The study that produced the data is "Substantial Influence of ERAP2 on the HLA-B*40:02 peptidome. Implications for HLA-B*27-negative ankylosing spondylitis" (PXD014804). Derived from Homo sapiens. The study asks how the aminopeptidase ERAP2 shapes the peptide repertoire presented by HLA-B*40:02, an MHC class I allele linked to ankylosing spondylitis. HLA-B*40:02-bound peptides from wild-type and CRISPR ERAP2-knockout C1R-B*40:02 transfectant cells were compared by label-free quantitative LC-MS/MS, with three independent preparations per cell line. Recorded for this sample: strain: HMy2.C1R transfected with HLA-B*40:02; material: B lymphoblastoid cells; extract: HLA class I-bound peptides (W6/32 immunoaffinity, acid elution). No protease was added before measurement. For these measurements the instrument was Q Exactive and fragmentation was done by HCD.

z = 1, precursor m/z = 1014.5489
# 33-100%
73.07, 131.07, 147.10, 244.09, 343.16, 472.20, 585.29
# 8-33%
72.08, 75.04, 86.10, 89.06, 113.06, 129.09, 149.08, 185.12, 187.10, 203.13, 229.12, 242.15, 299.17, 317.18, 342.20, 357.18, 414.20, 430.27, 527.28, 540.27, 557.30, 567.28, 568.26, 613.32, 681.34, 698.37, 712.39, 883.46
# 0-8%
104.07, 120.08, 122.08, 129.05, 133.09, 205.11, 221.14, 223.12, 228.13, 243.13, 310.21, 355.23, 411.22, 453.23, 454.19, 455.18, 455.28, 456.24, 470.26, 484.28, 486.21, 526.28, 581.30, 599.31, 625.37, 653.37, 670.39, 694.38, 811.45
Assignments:
- 317.18: y3
- 430.27: y4
- 244.09: b2
- 343.16: b3
- 472.20: b4
- 585.29: b5
- 698.37: b6
- 883.46: b8
- 299.17: y3-H2O
- 454.19: b4-H2O
- 455.18: b4-NH3
- 567.28: b5-H2O
- 568.26: b5-NH3
- 681.34: b6-NH3
- 557.30: a5
- 342.20: internal VEI
- 355.23: internal ILQ
- 455.28: internal VEIL
- 484.28: internal EILQ
- 72.08: imm. V
- 86.10: imm. L/I
Candidate: NEVEILQGL (98%)
Calculated monoisotopic mass: 1013.5393 Da; Intensity explained: 45%; Bonds covered: 6 of 8; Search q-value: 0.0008; Source protein: A-kinase anchor protein 13 (AKAP13, Q12802); Protein positions: 2426-2434; Precursor neutral mass: 1013.542 Da; Residues the ladder does not order: N1-E2, Q7-G8